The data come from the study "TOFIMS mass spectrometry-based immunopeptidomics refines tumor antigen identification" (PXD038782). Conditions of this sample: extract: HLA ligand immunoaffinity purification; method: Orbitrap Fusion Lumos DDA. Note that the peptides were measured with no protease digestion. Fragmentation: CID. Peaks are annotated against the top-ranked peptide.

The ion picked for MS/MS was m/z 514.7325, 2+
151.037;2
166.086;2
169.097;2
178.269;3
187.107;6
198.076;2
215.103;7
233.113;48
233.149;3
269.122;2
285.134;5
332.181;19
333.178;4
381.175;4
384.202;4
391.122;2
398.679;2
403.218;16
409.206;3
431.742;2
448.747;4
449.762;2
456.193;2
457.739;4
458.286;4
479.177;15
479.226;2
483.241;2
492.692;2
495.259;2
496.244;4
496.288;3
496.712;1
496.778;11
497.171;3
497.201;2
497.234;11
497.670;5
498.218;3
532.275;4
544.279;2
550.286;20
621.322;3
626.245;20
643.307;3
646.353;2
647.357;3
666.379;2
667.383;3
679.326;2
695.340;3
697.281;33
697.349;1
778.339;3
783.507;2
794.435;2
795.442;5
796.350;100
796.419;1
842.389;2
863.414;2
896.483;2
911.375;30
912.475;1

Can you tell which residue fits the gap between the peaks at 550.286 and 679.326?
Taking the difference yields 129.040, in agreement with glutamate (E), residue mass 129.043.

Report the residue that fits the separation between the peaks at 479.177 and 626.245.
It works out to 147.068, which fits phenylalanine (F) (residue mass 147.068).

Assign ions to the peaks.
y2+ +DV 233.113
y3+ +V 332.181
y4+ +A 403.218
y5+ +F 550.286
y6+ +E 679.326
y7+ +Y 842.389
b4+ 479.177
b5+ +F 626.245
b6+ +A 697.281
b7+ +V 796.350
b8+ +D 911.375
y2-H2O+ 215.103
y5-H2O+ 532.275
b7-H2O+ 778.339

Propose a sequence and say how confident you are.
DAYEFAVDV [99%]

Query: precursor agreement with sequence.
Error +0.6 ppm vs. calculated m/z 514.7322.

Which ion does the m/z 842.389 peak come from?
The m/z 842.389 peak is y7+, meaning the last 7 residues (YEFAVDV), charge 1+.